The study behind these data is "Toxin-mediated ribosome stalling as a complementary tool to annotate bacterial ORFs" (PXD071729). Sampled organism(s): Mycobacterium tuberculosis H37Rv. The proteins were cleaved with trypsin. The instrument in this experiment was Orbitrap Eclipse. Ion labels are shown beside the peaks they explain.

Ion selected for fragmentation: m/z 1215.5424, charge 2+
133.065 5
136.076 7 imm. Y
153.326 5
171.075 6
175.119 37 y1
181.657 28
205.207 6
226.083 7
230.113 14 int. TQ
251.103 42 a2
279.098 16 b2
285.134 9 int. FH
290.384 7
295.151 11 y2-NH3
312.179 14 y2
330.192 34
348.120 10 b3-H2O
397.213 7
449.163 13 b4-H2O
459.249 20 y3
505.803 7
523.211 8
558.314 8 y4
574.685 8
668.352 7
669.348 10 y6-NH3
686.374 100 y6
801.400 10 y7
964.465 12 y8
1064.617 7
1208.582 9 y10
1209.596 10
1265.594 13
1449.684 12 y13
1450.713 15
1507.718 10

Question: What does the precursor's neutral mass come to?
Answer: 2429.070 Da. Working: subtract the proton mass 1.00728 from the m/z, then multiply by 2.

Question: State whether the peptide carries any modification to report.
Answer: No modification to report.

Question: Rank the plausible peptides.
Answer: DYSTQNASGGPSGPFYDGAVFHR
Posterior probability: 99%

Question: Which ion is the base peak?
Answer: The signal at m/z 686.374 is annotated y6: the last 6 residues (GAVFHR), charge 1+.

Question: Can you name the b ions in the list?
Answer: b2.

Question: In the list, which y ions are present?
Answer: y1, y2, y3, y4, y6, y7, y8, y10 and y13.